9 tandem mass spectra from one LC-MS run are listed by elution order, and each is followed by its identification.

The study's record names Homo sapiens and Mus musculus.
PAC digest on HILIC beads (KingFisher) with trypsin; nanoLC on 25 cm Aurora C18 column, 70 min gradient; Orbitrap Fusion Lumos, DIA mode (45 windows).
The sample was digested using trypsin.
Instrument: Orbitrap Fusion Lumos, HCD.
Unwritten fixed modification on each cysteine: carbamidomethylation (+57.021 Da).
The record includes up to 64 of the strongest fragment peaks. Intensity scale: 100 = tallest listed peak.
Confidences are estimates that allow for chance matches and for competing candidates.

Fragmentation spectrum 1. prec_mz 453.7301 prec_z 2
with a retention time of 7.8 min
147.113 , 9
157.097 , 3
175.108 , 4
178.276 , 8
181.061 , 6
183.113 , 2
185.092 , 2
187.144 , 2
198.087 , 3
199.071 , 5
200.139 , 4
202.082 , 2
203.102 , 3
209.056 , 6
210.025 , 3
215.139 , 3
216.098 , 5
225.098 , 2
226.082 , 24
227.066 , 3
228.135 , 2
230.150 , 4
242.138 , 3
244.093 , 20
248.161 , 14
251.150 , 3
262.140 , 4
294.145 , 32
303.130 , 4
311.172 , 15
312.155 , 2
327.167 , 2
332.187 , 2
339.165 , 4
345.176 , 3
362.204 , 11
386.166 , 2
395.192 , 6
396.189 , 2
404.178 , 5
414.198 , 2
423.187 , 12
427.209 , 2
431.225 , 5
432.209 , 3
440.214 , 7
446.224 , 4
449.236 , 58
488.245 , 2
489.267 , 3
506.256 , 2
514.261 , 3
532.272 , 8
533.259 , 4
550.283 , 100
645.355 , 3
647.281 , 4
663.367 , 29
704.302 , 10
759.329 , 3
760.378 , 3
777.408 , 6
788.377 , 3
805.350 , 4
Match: ENITSNTK (very high)
Source protein: DmX-like protein 1 (DMXL1, Q9Y485)
Neutral mass: 905.446 Da
Peak annotations:
147.113	y1
187.144	int(IT-CO)
200.139	int(NI-CO)
202.082	int(SN)
215.139	int(IT)
216.098	a2
226.082	b2-H2O
227.066	b2-NH3
228.135	int(NI)
230.150	y2-H2O
244.093	b2
248.161	y2
303.130	int(TSN)
332.187	y6 2+
339.165	b3-H2O
345.176	y3-NH3
362.204	y3
404.178	int(TSNT)
431.225	y4-H2O
432.209	y4-NH3
440.214	b4-H2O
449.236	y4
532.272	y5-H2O
533.259	y5-NH3
550.283	y5
645.355	y6-H2O
663.367	y6
760.378	y7-NH3
777.408	y7

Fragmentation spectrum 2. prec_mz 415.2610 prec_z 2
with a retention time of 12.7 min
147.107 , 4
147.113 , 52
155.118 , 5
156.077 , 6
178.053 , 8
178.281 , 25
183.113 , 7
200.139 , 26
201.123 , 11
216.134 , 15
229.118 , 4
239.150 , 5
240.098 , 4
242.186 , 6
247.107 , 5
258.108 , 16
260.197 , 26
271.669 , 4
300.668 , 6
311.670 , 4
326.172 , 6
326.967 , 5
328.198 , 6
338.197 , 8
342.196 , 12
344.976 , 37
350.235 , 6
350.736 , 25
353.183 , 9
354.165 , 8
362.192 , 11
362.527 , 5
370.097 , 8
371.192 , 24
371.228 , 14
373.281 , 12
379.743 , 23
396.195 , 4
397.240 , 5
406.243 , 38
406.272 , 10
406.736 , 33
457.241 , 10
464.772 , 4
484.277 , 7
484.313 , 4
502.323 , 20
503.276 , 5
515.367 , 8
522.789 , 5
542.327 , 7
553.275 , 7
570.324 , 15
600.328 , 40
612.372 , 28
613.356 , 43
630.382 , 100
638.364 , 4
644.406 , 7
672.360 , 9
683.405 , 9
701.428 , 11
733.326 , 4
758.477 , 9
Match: AKQEILK (very high)
Source protein: Kinetochore-associated protein NSL1 homolog (NSL1, Q96IY1)
Neutral mass: 828.507 Da
Peak annotations:
147.113	y1
183.113	b2-NH3
200.139	b2
240.098	int(QE-H2O)
242.186	y2-H2O
258.108	int(QE)
260.197	y2
328.198	b3
353.183	int(QEI-H2O)
371.192	int(QEI)
371.228	y6-NH3 2+
373.281	y3
379.743	y6 2+
457.241	b4
484.277	int(QEIL)
484.313	y4-H2O
502.323	y4
542.327	a5
570.324	b5
612.372	y5-H2O
613.356	y5-NH3
630.382	y5
683.405	b6
758.477	y6

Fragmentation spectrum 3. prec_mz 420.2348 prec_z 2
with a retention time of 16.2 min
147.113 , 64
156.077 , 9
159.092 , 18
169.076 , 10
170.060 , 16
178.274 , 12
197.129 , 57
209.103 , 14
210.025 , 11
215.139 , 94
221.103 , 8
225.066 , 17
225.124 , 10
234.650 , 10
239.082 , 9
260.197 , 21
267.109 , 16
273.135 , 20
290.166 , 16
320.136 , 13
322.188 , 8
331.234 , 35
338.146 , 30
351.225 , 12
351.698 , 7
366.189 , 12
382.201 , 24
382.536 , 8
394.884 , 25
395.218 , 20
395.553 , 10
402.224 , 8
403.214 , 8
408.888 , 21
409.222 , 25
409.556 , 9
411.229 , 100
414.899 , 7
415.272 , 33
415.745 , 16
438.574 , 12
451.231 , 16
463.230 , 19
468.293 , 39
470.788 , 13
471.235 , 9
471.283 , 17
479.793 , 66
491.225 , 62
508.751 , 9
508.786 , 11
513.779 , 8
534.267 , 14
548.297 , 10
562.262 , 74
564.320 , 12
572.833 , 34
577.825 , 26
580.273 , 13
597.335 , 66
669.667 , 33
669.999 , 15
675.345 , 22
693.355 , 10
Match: EIEHALK (high)
Source protein: Cell division control protein 6 homolog (CDC6, Q99741)
Neutral mass: 838.455 Da
Peak annotations:
147.113	y1
209.103	int(HA)
215.139	a2
225.124	b2-H2O
234.650	y4 2+
260.197	y2
267.109	int(EH)
290.166	y5-H2O 2+
320.136	int(EHA-H2O)
322.188	int(HAL)
331.234	y3
338.146	int(EHA)
411.229	precursor-H2O 2+
451.231	int(IEHA)
468.293	y4
491.225	b4-H2O
562.262	b5-H2O
580.273	b5
597.335	y5
675.345	b6-H2O
693.355	b6

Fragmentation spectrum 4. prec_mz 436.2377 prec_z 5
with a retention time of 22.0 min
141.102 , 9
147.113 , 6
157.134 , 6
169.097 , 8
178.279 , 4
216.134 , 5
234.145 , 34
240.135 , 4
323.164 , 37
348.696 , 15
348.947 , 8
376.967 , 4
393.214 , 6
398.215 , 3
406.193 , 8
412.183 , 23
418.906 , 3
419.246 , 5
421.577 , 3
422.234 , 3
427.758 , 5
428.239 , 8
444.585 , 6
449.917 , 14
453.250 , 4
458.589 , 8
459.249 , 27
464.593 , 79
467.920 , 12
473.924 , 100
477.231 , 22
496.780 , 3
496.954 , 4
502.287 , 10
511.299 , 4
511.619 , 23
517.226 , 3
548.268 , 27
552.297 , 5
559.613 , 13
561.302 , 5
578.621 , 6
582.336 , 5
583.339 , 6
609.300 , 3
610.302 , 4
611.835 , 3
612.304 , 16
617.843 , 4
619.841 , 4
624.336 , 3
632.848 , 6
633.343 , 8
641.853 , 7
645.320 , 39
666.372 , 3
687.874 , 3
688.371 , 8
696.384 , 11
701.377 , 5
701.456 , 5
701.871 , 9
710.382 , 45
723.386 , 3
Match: ERLREAQRAATHIPAAGDSK (high)
Source protein: Band 4.1-like protein 5 (EPB41L5, Q9HCM4)
Neutral mass: 2176.152 Da
Peak annotations:
141.102	int(PA-CO)
147.113	y1
169.097	int(PA)
216.134	y2-H2O
234.145	y2
240.135	int(PAA)
323.164	y7 2+
406.193	y4
412.183	int(PAAGD)
428.239	b11 3+
473.924	b12 3+
477.231	y5
511.619	b13 3+
548.268	y6
632.848	b11-H2O 2+
633.343	b11-NH3 2+
641.853	b11 2+
645.320	y7
666.372	b5-H2O
701.377	b12-H2O 2+
701.871	b12-NH3 2+
710.382	b12 2+
Probable co-eluting peptide: ALEHSALAINHK (3+), giving y3 398.215, y4 511.299, y5 582.336, b6 609.300

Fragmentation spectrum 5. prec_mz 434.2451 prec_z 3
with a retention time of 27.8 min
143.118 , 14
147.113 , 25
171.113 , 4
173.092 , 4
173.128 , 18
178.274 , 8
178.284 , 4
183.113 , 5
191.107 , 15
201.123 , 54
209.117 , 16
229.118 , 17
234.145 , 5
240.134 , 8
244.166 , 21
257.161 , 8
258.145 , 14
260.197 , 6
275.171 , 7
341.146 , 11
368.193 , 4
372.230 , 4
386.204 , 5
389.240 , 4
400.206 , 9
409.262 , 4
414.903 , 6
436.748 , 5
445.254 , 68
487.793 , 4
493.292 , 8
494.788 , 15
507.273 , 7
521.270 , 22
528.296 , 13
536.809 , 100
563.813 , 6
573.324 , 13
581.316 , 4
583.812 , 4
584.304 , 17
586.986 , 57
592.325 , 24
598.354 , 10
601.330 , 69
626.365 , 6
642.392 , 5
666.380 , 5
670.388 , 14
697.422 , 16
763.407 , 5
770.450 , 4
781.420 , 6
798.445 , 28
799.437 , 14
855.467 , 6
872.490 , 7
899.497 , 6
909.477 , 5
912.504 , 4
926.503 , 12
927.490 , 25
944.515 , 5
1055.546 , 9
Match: VESLERALQQK (very high)
Neutral mass: 1299.713 Da
Peak annotations:
147.113	y1
201.123	a2
229.118	b2
257.161	y2-H2O
258.145	y2-NH3
275.171	y2
372.230	y6 2+
386.204	y3-NH3
436.748	y7 2+
493.292	y8 2+
528.296	y9-NH3 2+
536.809	y9 2+
592.325	y10-H2O 2+
601.330	y10 2+
855.467	y7-NH3
872.490	y7

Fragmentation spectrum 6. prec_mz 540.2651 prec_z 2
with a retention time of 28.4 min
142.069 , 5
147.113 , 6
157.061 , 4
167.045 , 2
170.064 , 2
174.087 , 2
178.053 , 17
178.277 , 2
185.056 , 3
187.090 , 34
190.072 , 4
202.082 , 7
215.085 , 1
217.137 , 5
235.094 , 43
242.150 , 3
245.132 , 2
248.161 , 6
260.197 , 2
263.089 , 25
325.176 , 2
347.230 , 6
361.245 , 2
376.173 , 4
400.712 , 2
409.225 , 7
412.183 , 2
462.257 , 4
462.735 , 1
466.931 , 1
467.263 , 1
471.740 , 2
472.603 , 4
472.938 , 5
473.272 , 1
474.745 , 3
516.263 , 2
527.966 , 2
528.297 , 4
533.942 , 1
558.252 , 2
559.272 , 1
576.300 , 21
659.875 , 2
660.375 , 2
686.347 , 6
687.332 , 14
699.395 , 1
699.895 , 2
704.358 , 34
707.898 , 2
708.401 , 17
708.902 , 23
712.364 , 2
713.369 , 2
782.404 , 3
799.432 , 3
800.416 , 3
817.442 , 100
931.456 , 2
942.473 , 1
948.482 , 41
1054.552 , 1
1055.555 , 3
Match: MMLQNDSLK (very high)
Source protein: DNA annealing helicase and endonuclease ZRANB3 (ZRANB3, Q5FWF4)
Neutral mass: 1078.516 Da
Peak annotations:
147.113	y1
217.137	int(ML-CO)
235.094	a2
242.150	int(LQ)
245.132	int(ML)
260.197	y2
263.089	b2
347.230	y3
376.173	b3
400.712	y7-NH3 2+
409.225	y7 2+
462.257	y4
474.745	y8 2+
559.272	y5-NH3
576.300	y5
686.347	y6-H2O
687.332	y6-NH3
704.358	y6
799.432	y7-H2O
800.416	y7-NH3
817.442	y7
931.456	y8-NH3
948.482	y8

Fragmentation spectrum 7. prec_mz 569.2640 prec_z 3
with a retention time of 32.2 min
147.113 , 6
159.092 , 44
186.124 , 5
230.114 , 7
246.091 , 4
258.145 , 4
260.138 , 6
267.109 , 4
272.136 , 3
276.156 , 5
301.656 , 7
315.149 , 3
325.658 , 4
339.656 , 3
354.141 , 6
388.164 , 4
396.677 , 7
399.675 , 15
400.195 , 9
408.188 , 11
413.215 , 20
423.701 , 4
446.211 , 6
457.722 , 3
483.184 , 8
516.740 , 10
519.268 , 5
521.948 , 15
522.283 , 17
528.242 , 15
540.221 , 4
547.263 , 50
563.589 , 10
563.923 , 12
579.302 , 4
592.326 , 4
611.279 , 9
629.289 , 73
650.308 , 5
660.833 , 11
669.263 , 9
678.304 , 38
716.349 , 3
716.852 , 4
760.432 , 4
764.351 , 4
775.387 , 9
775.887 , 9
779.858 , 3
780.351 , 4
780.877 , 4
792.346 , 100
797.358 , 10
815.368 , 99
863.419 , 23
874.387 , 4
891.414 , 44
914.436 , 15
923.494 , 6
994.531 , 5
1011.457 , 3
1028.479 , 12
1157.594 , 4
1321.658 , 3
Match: DRQFMNVWTDHEK (very high)
Neutral mass: 1704.770 Da
Peak annotations:
147.113	y1
159.092	immonium W
246.091	int(MN)
258.145	y2-H2O
267.109	int(HE)
272.136	b2
276.156	y2
315.149	y5 2+
339.656	b5 2+
354.141	int(TDH)
388.164	b6-NH3 2+
396.677	b6 2+
399.675	y6-NH3 2+
400.195	b3
408.188	y6 2+
413.215	y3
446.211	b7 2+
457.722	y7 2+
483.184	int(TDHE)
519.268	a4
528.242	y4
540.221	int(WTDH)
547.263	b4
563.589	precursor-NH3 3+
563.923	precursor-NH3 3+ M+1
611.279	y5-H2O
629.289	y5
650.308	a5
678.304	b5
764.351	a6
792.346	b6
797.358	y6-H2O
815.368	y6
863.419	a7
874.387	b7-NH3
891.414	b7
914.436	y7
1011.457	y8-NH3
1028.479	y8
Probable co-eluting peptide: GVTQYYAYVTERQK (3+), giving y6 760.432, y7 923.494, y8 994.531, y9 1157.594

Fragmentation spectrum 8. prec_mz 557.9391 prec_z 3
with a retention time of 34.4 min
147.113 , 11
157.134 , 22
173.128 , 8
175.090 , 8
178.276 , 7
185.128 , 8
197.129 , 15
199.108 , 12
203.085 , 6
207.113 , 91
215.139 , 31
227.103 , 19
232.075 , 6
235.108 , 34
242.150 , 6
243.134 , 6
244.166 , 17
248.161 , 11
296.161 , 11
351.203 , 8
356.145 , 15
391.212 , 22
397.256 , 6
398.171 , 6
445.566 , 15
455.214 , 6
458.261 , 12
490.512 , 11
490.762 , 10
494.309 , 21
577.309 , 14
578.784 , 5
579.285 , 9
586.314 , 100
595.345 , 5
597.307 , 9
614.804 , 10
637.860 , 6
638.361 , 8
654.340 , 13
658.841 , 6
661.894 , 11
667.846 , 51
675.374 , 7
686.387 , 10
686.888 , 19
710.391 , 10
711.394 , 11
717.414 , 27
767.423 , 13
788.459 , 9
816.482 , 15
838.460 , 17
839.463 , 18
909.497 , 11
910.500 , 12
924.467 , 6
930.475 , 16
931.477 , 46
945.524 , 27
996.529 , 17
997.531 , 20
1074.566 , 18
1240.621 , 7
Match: EIAMACSAALCPHLK (very high)
Source protein: Zinc finger FYVE domain-containing protein 16 (ZFYVE16, Q7Z3T8)
Neutral mass: 1670.795 Da
Peak annotations:
147.113	y1
215.139	a2
243.134	b2
296.161	b3-H2O
397.256	y3
494.309	y4
578.784	y10 2+
654.340	y5
767.423	y6
838.460	y7
839.463	y7 M+1
909.497	y8
910.500	y8 M+1
996.529	y9
997.531	y9 M+1

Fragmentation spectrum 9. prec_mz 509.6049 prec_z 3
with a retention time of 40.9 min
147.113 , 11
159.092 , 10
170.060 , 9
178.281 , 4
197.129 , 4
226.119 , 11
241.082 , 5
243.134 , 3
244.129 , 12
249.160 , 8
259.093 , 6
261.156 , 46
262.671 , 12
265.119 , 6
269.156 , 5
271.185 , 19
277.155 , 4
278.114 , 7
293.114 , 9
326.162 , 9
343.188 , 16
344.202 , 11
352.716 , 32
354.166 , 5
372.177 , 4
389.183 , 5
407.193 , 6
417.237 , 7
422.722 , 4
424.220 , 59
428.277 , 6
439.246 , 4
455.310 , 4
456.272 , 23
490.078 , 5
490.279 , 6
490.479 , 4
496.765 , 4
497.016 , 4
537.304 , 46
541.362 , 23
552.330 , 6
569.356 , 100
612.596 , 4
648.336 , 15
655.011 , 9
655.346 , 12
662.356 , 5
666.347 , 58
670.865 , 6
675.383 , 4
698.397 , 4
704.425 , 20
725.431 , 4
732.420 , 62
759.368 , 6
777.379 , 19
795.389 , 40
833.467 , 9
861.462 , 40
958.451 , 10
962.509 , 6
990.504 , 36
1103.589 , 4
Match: WRLLYEELYNK (very high)
Source protein: Hyaluronan mediated motility receptor (HMMR, O75330)
Neutral mass: 1525.793 Da
Peak annotations:
147.113	y1
159.092	immonium W
241.082	int(EE-H2O)
243.134	int(EL)
244.129	y2-NH3
249.160	int(LY-CO)
259.093	int(EE)
261.156	y2
265.119	int(YE-CO)
269.156	y4 2+
277.155	int(LY)
278.114	int(YN)
293.114	int(YE)
326.162	b2-NH3
343.188	b2
354.166	int(EEL-H2O)
372.177	int(EEL)
407.193	y3-NH3
422.722	b6-NH3 2+
424.220	y3
428.277	a3
439.246	b3-NH3
456.272	b3
537.304	y4
541.362	a4
552.330	b4-NH3
569.356	b4
648.336	y5-H2O
662.356	y10-NH3 2+
666.347	y5
670.865	y10 2+
704.425	a5
732.420	b5
777.379	y6-H2O
795.389	y6
833.467	a6
861.462	b6
958.451	y7
962.509	a7
990.504	b7
1103.589	b8